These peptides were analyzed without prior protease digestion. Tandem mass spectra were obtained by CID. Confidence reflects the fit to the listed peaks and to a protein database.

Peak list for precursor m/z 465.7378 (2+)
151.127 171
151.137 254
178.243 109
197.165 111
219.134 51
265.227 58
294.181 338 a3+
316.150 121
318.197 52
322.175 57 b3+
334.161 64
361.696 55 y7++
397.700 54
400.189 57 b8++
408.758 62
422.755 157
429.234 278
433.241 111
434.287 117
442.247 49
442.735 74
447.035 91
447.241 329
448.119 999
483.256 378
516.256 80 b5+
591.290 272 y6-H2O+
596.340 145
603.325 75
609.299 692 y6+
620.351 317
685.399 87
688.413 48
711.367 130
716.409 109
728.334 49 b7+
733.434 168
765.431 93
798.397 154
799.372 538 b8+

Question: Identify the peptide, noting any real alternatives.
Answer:
- [Gln->pyro-Glu]-QPIGHPDAL: 99%

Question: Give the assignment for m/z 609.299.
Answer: m/z 609.299 = y6+; the last 6 residues (GHPDAL), charge 1+.

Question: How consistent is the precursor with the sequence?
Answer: That is an error of +0.4 ppm, since the calculated m/z is 465.7376.